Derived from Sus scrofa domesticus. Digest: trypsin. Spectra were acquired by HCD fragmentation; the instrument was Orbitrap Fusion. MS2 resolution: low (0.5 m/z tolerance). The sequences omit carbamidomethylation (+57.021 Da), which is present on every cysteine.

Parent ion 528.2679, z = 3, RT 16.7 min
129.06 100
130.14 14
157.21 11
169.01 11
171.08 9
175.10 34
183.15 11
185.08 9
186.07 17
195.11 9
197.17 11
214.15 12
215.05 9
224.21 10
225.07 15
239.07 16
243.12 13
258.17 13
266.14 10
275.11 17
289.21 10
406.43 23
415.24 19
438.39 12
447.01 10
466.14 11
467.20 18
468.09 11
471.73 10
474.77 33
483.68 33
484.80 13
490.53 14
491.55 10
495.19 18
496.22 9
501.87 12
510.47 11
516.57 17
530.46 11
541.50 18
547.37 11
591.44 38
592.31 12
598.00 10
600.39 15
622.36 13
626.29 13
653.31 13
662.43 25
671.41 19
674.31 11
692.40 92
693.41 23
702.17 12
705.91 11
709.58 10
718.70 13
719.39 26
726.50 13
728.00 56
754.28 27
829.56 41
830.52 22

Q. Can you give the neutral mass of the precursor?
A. 1581.782 Da, i.e. (m/z − 1.00728) × 3.

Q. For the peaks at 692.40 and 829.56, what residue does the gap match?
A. The residue matching the gap of 137.16 is histidine (H), residue mass 137.06.

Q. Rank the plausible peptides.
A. KLEMDHHTTALMR
Probability correct: 99%

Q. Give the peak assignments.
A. 175.10 (y1), 214.15 (a2), 224.21 (b2-H2O), 415.24 (y7^2+), 474.77 (y8-H2O^2+), 483.68 (y8^2+), 541.50 (y9^2+), 547.37 (b9^2+), 591.44 (y5), 592.31 (y5 M+1), 671.41 (y11^2+), 692.40 (y6), 693.41 (y6 M+1), 728.00 (y12^2+), 754.28 (b6), 829.56 (y7), 830.52 (y7 M+1)

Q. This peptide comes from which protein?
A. Cation-transporting ATPase (ATP13A5, A0A4X1UAN8), residues 698 to 710 (shared; other genes: 21).

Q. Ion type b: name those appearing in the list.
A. b6 and b9.

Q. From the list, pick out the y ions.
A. y1, y5, y6, y7, y8, y9, y11 and y12.